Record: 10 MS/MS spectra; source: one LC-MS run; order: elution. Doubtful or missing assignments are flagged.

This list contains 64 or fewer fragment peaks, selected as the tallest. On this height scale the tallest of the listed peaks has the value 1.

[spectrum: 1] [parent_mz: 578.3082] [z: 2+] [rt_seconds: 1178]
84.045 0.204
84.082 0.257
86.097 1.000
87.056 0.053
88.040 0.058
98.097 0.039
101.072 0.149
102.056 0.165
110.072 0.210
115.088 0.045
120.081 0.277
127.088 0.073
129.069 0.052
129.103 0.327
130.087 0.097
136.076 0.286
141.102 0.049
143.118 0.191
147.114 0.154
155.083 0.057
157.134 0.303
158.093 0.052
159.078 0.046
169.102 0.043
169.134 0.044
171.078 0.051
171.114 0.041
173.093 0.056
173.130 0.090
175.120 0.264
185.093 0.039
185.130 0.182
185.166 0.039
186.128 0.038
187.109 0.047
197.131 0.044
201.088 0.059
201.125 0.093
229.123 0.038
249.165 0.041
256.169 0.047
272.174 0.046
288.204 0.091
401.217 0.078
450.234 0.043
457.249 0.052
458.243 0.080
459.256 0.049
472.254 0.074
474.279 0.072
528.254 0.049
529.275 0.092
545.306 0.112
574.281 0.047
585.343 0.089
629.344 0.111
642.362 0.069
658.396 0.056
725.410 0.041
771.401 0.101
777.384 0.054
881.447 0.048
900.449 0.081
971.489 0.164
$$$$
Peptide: AIAEE(cam)LAPER [low]; AIAEELAPE(cam)R [very low]
The doubt is over which residue is modified.
Observed mass: 1154.602 Da
Fragment annotation, assuming the first:
175.12 → y1
401.22 → y3
472.25 → y4
585.34 → y5
771.40 → y6
900.45 → y7
971.49 → y8
185.13 → b2
256.17 → b3
158.09 → y1-NH3
157.13 → a2
84.05 → imm(E-H2O)
86.10 → imm(L/I)
102.06 → imm(E)

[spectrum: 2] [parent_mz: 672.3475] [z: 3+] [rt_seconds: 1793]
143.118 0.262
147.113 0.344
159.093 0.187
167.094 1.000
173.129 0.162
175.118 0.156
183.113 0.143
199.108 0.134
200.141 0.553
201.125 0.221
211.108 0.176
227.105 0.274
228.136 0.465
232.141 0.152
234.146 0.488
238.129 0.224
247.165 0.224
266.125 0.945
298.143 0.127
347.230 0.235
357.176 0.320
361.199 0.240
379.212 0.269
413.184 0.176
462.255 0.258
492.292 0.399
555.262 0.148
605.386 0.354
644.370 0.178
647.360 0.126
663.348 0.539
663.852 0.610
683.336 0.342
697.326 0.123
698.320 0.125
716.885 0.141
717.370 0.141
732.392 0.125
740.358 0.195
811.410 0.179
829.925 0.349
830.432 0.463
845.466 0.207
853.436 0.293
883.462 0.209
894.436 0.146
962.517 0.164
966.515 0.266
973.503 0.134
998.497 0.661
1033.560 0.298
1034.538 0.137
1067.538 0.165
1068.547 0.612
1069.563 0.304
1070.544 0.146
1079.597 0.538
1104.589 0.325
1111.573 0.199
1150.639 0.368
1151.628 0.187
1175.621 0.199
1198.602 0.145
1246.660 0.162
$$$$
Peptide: NLEPEWAAAASEVK(me)EQTK [low]; NLEPEWAAAASE(me)VKEQTK [very low]; NLEPEWAAAASEVKE(me)QTK [very low]
The doubt is over which residue is modified.
From protein: Protein disulfide-isomerase A6 (PDIA6, Q15084) | Protein's organism: Homo sapiens | Observed mass: 2014.021 Da
Fragment annotation, assuming the first:
147.11 → y1
647.36 → y5
962.52 → y8
1033.56 → y9
1104.59 → y10
1175.62 → y11
1246.66 → y12
716.89 → y13++
829.93 → y15++
894.44 → y16++
228.14 → b2
357.18 → b3
211.11 → b2-NH3
811.41 → b15-H2O++
200.14 → a2
413.18 → PEW internal
159.09 → imm(W)
830.43 → y15++ iso1

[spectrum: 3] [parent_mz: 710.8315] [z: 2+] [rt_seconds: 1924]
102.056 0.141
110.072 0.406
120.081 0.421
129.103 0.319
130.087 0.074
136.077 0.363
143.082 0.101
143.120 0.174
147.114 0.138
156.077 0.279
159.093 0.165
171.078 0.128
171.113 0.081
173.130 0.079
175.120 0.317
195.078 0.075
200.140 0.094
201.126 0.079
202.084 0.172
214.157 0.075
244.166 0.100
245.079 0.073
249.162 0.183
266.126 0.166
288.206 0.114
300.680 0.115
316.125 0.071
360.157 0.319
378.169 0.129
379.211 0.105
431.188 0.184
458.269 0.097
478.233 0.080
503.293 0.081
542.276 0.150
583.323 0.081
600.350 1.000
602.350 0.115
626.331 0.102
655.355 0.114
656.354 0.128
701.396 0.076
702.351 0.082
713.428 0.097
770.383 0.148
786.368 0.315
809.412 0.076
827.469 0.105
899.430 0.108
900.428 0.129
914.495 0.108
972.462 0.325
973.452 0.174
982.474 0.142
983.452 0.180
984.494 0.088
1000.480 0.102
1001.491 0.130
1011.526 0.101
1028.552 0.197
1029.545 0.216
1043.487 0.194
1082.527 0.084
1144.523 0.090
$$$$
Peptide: (fo)-TFTAWC(cam)NSHLR [high]
Theoretical neutral mass: 1419.6354 Da | Share of listed intensity explained: 31% | Bond coverage: 7 of 10 | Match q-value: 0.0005 | Observed mass: 1419.648 Da | Stretches of unproven order: T1-F2, N7-H9
Fragment annotation:
175.12 → y1
288.21 → y2
626.33 → y5
786.37 → y6
972.46 → y7
1043.49 → y8
1144.52 → y9
378.17 → b3
360.16 → b3-H2O
431.19 → b4-H2O
102.06 → a1
110.07 → imm(H)
120.08 → imm(F)
159.09 → imm(W)

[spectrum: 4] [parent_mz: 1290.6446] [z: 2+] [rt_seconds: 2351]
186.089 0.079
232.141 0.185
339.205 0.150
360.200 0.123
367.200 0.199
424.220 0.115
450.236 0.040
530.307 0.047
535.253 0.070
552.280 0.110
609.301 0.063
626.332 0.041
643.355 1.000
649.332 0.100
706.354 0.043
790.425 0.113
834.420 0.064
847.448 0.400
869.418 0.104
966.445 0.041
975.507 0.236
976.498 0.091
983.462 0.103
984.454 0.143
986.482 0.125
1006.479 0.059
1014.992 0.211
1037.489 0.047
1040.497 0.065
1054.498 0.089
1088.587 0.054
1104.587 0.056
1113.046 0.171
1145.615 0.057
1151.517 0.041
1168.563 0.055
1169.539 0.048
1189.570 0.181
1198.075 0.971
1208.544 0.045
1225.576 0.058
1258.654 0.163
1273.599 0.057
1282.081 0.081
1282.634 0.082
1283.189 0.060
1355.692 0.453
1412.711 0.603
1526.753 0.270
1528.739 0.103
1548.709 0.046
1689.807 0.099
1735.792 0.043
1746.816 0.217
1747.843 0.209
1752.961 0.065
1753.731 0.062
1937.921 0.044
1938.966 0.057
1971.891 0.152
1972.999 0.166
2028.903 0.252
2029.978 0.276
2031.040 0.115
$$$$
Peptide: GQP(ox)GPVGPQGYNGPP(ox)GLQGFP(ox)GLQGR [moderate]
Observed mass: 2579.275 Da
Fragment annotation:
232.14 → y2
360.20 → y3
530.31 → y5
643.36 → y6
790.43 → y7
847.45 → y8
975.51 → y9
1088.59 → y10
1145.62 → y11
1258.65 → y12
1355.69 → y13
1412.71 → y14
1526.75 → y15
1689.81 → y16
986.48 → y19++
1014.99 → y20++
1113.05 → y22++
1198.08 → y24++
186.09 → b2
552.28 → b6
609.30 → b7
706.35 → b8
834.42 → b9
1054.50 → b11
1225.58 → b13
1937.92 → b20
626.33 → y6-NH3
1006.48 → y20-NH3++
1189.57 → y24-NH3++
535.25 → b6-NH3
1037.49 → b11-NH3
1151.52 → b12-NH3
1208.54 → b13-NH3
367.20 → P(ox)GPV internal
424.22 → P(ox)GPVG internal

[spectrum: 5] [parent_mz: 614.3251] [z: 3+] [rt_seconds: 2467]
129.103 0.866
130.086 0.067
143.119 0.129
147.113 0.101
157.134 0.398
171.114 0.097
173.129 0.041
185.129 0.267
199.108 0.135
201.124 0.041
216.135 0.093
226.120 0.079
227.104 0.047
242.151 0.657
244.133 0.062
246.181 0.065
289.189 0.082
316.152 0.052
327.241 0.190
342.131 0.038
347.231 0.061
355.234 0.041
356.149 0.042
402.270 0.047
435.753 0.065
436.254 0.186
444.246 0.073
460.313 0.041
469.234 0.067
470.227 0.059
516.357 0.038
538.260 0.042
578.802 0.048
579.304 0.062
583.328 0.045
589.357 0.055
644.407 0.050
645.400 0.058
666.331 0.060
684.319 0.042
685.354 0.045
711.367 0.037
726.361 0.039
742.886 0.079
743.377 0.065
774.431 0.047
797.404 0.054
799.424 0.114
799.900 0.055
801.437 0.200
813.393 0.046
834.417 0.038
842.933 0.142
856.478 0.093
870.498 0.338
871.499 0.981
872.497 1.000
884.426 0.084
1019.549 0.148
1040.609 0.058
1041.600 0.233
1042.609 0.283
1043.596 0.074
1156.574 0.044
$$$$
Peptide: (cam)-VSLDVNHFAPDELTVK [high]
Theoretical neutral mass: 1839.9367 Da | Share of listed intensity explained: 27% | Bond coverage: 11 of 15 | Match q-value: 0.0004 | From protein: Heat shock protein beta-1 (HSPB1, P04792) | Protein's organism: Homo sapiens | Observed mass: 1839.953 Da | Stretches of unproven order: D4-N6, F8-A9, P10-D11
Fragment annotation:
147.11 → y1
246.18 → y2
347.23 → y3
460.31 → y4
589.36 → y5
801.44 → y7
1019.55 → y9
578.80 → y10++
742.89 → y13++
799.42 → y14++
842.93 → y15++
244.13 → b2
685.35 → b6
130.09 → y1-NH3
834.42 → y15-NH3++
226.12 → b2-H2O
129.10 → a1
216.14 → a2
316.15 → SLD internal
342.13 → PDE internal
579.30 → y10++ iso1

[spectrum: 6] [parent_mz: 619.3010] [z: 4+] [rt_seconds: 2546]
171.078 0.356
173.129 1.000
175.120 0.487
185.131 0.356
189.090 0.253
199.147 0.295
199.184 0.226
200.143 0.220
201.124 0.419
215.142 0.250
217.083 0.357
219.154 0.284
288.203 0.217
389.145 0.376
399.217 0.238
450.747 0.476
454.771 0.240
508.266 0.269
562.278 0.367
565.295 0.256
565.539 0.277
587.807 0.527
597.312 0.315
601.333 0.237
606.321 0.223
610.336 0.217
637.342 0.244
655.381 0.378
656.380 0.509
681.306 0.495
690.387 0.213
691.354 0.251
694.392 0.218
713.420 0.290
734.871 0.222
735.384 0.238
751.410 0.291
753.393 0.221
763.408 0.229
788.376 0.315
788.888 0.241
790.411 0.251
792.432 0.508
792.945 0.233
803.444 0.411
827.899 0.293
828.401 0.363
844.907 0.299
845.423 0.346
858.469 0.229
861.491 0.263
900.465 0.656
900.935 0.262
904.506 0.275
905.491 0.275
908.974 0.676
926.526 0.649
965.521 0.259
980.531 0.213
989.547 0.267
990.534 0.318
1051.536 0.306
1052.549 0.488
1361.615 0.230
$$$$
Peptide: TDPGSSIQLTIH(cam)DFDVEYHSR [very low]
Observed mass: 2473.175 Da
Fragment annotation:
175.12 → y1
399.22 → y3
562.28 → y4
1361.62 → y10
681.31 → y10++
788.38 → y12++
844.91 → y13++
217.08 → b2
189.09 → a2

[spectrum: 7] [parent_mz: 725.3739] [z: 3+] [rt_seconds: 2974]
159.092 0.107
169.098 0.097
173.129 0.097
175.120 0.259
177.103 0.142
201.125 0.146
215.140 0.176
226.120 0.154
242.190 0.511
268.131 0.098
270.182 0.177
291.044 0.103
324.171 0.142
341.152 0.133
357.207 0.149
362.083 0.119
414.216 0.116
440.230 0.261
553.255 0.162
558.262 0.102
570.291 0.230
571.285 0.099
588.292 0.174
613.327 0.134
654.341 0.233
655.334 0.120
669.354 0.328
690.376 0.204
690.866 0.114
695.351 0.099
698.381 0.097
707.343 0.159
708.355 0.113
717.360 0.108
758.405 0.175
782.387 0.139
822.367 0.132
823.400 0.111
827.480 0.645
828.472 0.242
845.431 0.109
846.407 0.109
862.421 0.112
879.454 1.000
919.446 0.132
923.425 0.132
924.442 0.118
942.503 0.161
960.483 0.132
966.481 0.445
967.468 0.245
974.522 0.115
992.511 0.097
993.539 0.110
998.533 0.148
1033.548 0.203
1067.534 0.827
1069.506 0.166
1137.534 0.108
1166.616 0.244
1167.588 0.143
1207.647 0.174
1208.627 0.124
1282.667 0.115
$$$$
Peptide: (cam)-VISSGSVASYVTSPQGFQFR [moderate]
Observed mass: 2173.100 Da
Fragment annotation:
175.12 → y1
654.34 → y5
782.39 → y6
879.45 → y7
440.23 → y7++
966.48 → y8
1067.53 → y9
1166.62 → y10
270.18 → b2
357.21 → b3
588.29 → b6
758.41 → b8
845.43 → b9
1208.63 → b12
862.42 → y7-NH3
570.29 → b6-H2O
669.35 → b7-H2O
242.19 → a2
173.13 → IS-CO internal
201.13 → IS internal
226.12 → PQ internal

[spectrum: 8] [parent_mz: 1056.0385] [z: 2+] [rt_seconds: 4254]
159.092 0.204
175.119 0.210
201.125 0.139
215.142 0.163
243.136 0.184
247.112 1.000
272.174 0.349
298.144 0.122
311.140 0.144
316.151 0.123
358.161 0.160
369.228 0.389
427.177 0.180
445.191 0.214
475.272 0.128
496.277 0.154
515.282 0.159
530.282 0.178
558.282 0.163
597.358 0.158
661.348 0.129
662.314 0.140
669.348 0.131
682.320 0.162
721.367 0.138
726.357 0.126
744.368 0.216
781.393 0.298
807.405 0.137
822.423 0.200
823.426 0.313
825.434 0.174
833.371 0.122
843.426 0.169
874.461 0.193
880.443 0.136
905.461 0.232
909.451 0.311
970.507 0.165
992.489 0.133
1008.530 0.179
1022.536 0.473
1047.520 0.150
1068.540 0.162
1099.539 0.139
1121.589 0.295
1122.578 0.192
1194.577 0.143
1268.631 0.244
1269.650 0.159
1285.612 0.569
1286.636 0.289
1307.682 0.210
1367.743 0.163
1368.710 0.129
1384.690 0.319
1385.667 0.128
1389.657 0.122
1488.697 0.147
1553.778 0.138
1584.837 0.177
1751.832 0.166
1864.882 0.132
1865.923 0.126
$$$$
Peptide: LEDSLWVSLTDQHVQLPM [high]
Theoretical neutral mass: 2110.0405 Da | Share of listed intensity explained: 30% | Bond coverage: 8 of 17 | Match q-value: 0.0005 | From protein: 3-ketoacyl-CoA thiolase, mitochondrial (ACAA2, P42765) | Protein's organism: Homo sapiens | Observed mass: 2110.062 Da | Stretches of unproven order: L1-E2, S8-Q15, P17-M18
Fragment annotation:
247.11 → y2
1268.63 → y11
1553.78 → y13
243.14 → b2
358.16 → b3
445.19 → b4
558.28 → b5
744.37 → b6
843.43 → b7
1751.83 → b15
825.43 → y14-NH3++
427.18 → b4-H2O
726.36 → b6-H2O
215.14 → a2
530.28 → a5
1047.52 → p-NH3++
316.15 → DSL internal
159.09 → imm(W)

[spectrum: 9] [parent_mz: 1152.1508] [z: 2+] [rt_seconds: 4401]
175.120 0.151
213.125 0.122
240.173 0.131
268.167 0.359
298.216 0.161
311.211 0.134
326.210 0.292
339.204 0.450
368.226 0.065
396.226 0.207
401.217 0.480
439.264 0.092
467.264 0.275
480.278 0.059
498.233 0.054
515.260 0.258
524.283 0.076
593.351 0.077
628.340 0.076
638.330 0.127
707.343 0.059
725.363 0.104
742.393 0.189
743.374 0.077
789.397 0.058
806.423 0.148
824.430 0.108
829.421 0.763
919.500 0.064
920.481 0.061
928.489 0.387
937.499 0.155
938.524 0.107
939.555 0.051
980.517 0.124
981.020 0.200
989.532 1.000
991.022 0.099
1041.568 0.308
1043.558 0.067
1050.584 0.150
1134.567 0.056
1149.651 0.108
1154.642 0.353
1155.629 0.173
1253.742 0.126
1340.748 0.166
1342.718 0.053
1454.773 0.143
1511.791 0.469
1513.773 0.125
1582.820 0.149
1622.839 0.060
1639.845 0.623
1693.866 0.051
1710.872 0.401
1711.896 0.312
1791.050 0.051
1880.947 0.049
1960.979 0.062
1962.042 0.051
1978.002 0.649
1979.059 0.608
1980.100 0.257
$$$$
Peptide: (fo)-IAIPGLAGAGNSVLLVSNLNPER [high]
Theoretical neutral mass: 2302.2645 Da | Share of listed intensity explained: 62% | Bond coverage: 17 of 22 | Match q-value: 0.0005 | From protein: Polypyrimidine tract-binding protein 1 (PTBP1, P26599) | Protein's organism: Homo sapiens | Observed mass: 2302.287 Da | Stretches of unproven order: I1-A2, P4-G5, L6-A7, G8-A9, P21-E22
Fragment annotation:
175.12 → y1
401.22 → y3
515.26 → y4
628.34 → y5
742.39 → y6
829.42 → y7
928.49 → y8
1041.57 → y9
1154.64 → y10
1253.74 → y11
1340.75 → y12
1454.77 → y13
1511.79 → y14
1639.85 → y16
989.53 → y20++
213.13 → b2
326.21 → b3
480.28 → b5
498.23 → y4-NH3
725.36 → y6-NH3
1622.84 → y16-NH3
1693.87 → y17-NH3
980.52 → y20-H2O++
981.02 → y20-NH3++
298.22 → a3
268.17 → IPG internal
339.20 → AIPG internal
396.23 → PGLAG internal
467.26 → PGLAGA internal

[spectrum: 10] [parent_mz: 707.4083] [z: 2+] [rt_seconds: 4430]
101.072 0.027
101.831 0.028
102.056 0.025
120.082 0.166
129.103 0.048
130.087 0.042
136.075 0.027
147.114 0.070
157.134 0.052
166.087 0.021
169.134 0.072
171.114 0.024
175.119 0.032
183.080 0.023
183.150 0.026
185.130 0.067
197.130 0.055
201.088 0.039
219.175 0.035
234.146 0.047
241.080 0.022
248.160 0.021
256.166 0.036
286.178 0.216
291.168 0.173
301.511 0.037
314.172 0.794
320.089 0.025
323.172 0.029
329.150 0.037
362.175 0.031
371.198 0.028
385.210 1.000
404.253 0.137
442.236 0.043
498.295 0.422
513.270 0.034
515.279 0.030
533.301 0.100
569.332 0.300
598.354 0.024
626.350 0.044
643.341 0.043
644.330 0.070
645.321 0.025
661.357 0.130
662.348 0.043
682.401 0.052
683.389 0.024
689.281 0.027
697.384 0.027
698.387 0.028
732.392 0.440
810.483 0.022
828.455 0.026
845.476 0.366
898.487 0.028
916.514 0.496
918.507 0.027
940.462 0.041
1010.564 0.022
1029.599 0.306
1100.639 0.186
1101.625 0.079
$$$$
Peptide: (fo)-TALALAIAQELGSK [high]
Theoretical neutral mass: 1412.7875 Da | Share of listed intensity explained: 82% | Bond coverage: 12 of 13 | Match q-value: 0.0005 | From protein: RuvB-like 1 (RUVBL1, Q9Y265) | Protein's organism: Homo sapiens | Observed mass: 1412.802 Da | Stretches of unproven order: T1-A2
Fragment annotation:
147.11 → y1
234.15 → y2
291.17 → y3
404.25 → y4
533.30 → y5
661.36 → y6
732.39 → y7
845.48 → y8
916.51 → y9
1029.60 → y10
1100.64 → y11
201.09 → b2
314.17 → b3
385.21 → b4
498.30 → b5
569.33 → b6
1010.56 → b10
129.10 → y1-H2O
130.09 → y1-NH3
643.34 → y6-H2O
644.33 → y6-NH3
828.46 → y8-NH3
598.35 → y12-H2O++
183.08 → b2-H2O
102.06 → a1
286.18 → a3
157.13 → AL-CO internal
171.11 → LG internal
185.13 → AL internal
256.17 → ALA internal
329.15 → AQE internal
101.07 → imm(Q)

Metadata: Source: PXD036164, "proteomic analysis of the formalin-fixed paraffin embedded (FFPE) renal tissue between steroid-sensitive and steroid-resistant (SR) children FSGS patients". Source organism: Homo sapiens. Pediatric focal segmental glomerulosclerosis patients were compared by steroid response to find proteins and pathways linked to steroid resistance. Formalin-fixed paraffin-embedded renal biopsies from steroid-sensitive and steroid-resistant patients were profiled by label-free LC-MS/MS proteomics. Digestion: trypsin. Instrument and fragmentation method: Q Exactive HF, HCD.